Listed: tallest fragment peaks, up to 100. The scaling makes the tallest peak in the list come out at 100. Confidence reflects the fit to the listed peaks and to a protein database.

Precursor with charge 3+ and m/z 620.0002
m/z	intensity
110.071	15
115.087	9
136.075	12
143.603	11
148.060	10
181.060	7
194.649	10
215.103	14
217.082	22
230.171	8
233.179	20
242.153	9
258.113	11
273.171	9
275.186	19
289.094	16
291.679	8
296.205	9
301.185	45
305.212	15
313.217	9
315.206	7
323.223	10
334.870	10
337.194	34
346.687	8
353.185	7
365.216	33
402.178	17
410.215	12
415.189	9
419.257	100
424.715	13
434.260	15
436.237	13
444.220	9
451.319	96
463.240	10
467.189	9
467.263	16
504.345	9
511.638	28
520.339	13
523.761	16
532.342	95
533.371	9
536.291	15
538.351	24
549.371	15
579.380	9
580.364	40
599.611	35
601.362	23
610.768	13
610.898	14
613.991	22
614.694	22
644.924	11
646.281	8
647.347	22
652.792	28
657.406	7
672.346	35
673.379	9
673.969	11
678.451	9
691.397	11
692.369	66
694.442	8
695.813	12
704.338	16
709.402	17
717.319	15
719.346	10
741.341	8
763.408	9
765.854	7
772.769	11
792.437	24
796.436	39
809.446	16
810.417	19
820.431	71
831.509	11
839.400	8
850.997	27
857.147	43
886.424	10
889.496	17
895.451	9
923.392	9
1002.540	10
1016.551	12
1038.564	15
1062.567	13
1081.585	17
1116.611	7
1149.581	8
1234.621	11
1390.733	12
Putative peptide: [+304.2071]-NLC[+57.0215]QLESEEK[+304.2071] (confidence 0.99)
Precursor mass error: -0.6 ppm | Backbone bonds with an ion: 9 of 9 | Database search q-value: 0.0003 | Source protein: Ubiquitin carboxyl-terminal hydrolase 40 (USP40, Q9NVE5)
Ions assigned: whole tag (305.212), y3-NH3^2 (346.687), internal LC[+57.0215]Q (402.178), b1 (419.257), y1 (451.319), y5^2 (463.240), a2 (504.345), b2 (532.342), y2 (580.364), precursor-H2O^3 (613.991), y3-H2O (691.397), b3 (692.369), y3 (709.402), a4 (792.437), y4 (796.436), b4 (820.431), y6 (1038.564), b6 (1062.567), b7 (1149.581)

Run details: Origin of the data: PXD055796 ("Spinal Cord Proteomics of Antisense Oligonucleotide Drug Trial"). Sample source (organism): Homo sapiens. Experimental condition: run type: fraction series; material: spinal cord tissue; extract: high-pH reversed-phase peptide fraction; fraction: 62. Protein digestion was performed with trypsin. How were the spectra acquired? On Orbitrap Astral, using HCD.